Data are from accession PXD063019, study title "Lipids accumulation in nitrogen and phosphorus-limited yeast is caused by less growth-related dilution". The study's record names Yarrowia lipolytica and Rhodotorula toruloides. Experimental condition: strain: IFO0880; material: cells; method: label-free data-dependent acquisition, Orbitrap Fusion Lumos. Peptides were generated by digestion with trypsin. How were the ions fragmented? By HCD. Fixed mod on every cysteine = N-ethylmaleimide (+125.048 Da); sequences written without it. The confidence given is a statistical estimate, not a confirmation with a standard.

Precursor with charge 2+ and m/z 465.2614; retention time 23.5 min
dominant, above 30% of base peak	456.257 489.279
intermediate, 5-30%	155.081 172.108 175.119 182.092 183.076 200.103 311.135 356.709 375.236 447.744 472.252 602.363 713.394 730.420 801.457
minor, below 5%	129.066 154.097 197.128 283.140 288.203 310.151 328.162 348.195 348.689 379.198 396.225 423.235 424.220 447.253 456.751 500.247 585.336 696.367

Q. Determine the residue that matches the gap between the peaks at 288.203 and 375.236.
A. The interval measures 87.033 and matches serine (S), residue mass 87.032.

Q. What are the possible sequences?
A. QAQINSIR, probability 99%

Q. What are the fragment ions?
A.
* 172.108 = a2
* 175.119 = y1
* 182.092 = b2-H2O
* 183.076 = b2-NH3
* 200.103 = b2
* 288.203 = y2
* 310.151 = b3-H2O
* 311.135 = b3-NH3
* 328.162 = b3
* 356.709 = y6-H2O++
* 375.236 = y3
* 423.235 = b4-H2O
* 424.220 = b4-NH3
* 456.257 = precursor-H2O++
* 456.751 = precursor-NH3++
* 472.252 = y4-NH3
* 489.279 = y4
* 585.336 = y5-NH3
* 602.363 = y5
* 713.394 = y6-NH3
* 730.420 = y6
* 801.457 = y7